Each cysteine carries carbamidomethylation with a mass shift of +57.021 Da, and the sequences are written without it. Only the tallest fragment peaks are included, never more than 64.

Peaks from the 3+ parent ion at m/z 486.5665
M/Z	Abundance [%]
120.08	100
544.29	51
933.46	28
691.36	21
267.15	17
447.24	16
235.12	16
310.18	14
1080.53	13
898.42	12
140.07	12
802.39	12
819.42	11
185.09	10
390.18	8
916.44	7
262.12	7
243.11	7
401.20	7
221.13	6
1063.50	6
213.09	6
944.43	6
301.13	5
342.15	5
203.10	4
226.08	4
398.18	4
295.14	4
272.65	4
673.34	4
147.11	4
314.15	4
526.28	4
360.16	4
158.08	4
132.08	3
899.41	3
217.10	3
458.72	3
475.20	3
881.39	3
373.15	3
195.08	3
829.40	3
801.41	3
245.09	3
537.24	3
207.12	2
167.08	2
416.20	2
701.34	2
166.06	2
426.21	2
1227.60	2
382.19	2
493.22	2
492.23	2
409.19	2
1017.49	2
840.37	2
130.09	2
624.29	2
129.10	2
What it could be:
  ETFFNQFPHYK - firm, 99%
Calculated monoisotopic mass: 1456.6776 Da
Error: +0.1 ppm
Share of listed intensity explained: 76%
Protein match: Epoxide hydrolase (LOC113501469, A0A7E5WDC0)
Protein's organism: Trichoplusia ni
Observed mass: 1456.678 Da
Peak annotations: 120.08 is imm F, 129.10 is y(1)-H2O, 130.09 is y(1)-NH3, 147.11 is y(1), 203.10 is a(2), 207.12 is PH-CO internal, 213.09 is b(2)-H2O, 235.12 is PH internal, 243.11 is NQ internal, 262.12 is FN internal, 267.15 is FF-CO internal, 272.65 is y(4)++, 295.14 is FF internal, 301.13 is HY internal, 310.18 is y(2), 360.16 is b(3)-H2O, 382.19 is FPH internal, 390.18 is FNQ internal, 398.18 is PHY internal, 409.19 is FFN internal, 447.24 is y(3), 458.72 is y(7)-NH3++, 526.28 is y(4)-H2O, 537.24 is FFNQ internal, 544.29 is y(4), 691.36 is y(5), 802.39 is y(6)-NH3, 819.42 is y(6), 916.44 is y(7)-NH3, 933.46 is y(7), 1063.50 is y(8)-NH3, 1080.53 is y(8), 1227.60 is y(9)

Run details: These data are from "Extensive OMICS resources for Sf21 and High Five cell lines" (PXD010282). The study's record names Spodoptera frugiperda and Trichoplusia ni. Sample details: strain: High Five; material: cells; extract: tryptic peptides, high pH reversed-phase prefractionated; method: MaxQuant Andromeda peak list, HCD FTMS. The peptides come from proteins digested with trypsin. Charge deconvolution was applied to those fragments whose charge was readable.